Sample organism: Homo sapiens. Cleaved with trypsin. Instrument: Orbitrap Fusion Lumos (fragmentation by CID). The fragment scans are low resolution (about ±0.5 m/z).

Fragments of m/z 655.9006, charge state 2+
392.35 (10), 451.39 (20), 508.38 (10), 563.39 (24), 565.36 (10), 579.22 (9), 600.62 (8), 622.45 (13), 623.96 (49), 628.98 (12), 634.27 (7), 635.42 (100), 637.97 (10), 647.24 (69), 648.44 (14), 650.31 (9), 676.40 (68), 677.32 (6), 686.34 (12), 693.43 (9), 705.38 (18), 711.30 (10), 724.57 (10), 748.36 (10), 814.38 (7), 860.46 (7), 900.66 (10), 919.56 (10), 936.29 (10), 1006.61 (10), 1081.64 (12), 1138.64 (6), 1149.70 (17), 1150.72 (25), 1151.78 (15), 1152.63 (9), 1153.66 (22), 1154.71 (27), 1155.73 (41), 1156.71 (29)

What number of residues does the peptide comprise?
The peptide is 7 residues long.

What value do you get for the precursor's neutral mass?
1309.787 Da, the result of (m/z minus 1.00728) times 2.

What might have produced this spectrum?
[TMTpro]-SGNLPSK[TMTpro] - 95%

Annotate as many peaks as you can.
392.35 [b(1)]; 451.39 [y(1)]; 563.39 [b(3)]; 635.42 [y(3)]; 647.24 [p-H2O 2+]; 676.40 [b(4)]; 677.32 [b(4) 13C]; 748.36 [y(4)]; 860.46 [b(6)]; 919.56 [y(6)]

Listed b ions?
b1, b3, b4 and b6.